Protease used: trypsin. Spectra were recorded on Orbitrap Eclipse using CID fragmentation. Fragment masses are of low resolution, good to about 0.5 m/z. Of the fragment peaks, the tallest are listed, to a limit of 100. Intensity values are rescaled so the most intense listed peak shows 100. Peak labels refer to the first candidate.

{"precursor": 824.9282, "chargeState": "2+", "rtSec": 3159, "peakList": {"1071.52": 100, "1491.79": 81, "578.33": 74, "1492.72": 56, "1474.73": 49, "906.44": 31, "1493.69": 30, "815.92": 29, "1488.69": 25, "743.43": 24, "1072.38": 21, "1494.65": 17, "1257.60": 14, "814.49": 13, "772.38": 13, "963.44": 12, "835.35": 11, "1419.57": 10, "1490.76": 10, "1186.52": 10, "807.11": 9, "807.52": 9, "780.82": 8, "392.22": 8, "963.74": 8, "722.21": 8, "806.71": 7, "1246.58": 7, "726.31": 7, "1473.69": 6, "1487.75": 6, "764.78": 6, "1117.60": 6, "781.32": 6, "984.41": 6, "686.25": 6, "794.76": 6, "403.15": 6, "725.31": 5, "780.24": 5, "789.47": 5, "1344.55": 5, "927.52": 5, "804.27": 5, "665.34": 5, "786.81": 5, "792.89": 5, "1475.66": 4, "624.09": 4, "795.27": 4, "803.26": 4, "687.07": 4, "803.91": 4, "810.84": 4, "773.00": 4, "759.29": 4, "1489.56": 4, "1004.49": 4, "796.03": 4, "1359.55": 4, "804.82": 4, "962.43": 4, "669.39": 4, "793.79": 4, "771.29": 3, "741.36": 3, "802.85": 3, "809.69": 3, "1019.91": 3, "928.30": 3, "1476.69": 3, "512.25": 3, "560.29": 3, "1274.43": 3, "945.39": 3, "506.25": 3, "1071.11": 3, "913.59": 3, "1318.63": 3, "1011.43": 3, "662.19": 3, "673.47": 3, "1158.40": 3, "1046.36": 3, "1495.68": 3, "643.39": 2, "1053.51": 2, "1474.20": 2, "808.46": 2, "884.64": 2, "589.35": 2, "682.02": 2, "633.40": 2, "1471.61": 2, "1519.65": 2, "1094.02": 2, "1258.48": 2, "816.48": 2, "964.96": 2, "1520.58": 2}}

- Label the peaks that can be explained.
  392.22 = b1, 403.15 = y3, 560.29 = b3-H2O, 578.33 = b3, 589.35 = y5, 665.34 = b4, 669.39 = y6-NH3, 686.25 = y6, 725.31 = y7-H2O, 726.31 = y7-NH3, 743.43 = y7, 807.52 = a6, 814.49 = y8, 815.92 = parent-H2O^2+, 835.35 = b6, 906.44 = b7, 927.52 = y9, 945.39 = b8-H2O, 963.44 = b8, 984.41 = y10, 1053.51 = y11-H2O, 1071.52 = y11, 1072.38 = y11 isotope, 1117.60 = b10, 1186.52 = y12, 1246.58 = b11, 1257.60 = y13, 1258.48 = y13 isotope, 1474.73 = b13, 1475.66 = b13 isotope

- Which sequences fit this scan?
  (+304.21)-SADSGLAGPGELDR (99%)

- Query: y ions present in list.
  y3, y5, y6, y7, y8, y9, y10, y11, y12 and y13.

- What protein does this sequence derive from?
  Transcriptional regulator, GntR family (KY5_5952, A0A291QGN5), residues 7 to 20.

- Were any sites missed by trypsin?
  It has none.

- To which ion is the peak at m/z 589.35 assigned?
  What appears at m/z 589.35 is y5, namely the last 5 residues (GELDR), charge 1+.